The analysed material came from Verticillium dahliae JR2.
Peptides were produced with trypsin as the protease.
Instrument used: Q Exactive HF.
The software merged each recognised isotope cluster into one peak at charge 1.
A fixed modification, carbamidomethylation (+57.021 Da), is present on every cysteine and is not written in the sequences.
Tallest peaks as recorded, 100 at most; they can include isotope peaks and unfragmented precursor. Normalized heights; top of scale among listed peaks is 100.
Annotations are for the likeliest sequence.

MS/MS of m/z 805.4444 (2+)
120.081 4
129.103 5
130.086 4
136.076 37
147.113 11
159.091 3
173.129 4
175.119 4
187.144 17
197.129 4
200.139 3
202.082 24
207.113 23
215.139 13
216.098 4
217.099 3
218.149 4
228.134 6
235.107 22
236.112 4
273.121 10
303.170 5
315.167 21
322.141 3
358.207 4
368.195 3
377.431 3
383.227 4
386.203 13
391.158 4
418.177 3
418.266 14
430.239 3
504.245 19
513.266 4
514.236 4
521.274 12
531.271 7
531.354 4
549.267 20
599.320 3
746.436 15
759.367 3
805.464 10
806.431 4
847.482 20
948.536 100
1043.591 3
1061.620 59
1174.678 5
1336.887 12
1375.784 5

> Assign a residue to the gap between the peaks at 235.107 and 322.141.
The separation is 87.034, consistent with serine (S) at residue mass 87.032.

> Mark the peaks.
147.11 y1 +K, 218.15 y2 +A, 418.27 y4 +IS, 531.35 y5 +L, 746.44 y7 +SQ, 847.48 y8 +T, 948.54 y9 +T, 1061.62 y10 +I, 1375.78 y13 +SNL, 235.11 b2 +YA, 322.14 b3 +S, 549.27 b5 +NL, 129.10 y1-H2O, 130.09 y1-NH3, 200.14 y2-H2O, 418.18 b4-H2O, 207.11 a2, 521.27 a5, 187.14 internal IT-CO, 197.13 internal IT-H2O, 202.08 internal SN, 215.14 internal IT, 216.10 internal SQ, 228.13 internal NL, 273.12 internal ASN, 315.17 internal SNL, 386.20 internal ASNL, 136.08 Imm-Y, 236.11 b2+i

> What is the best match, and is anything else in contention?
YASNLITTSQLISAK
How sure: 99%
Not ruled out: n/a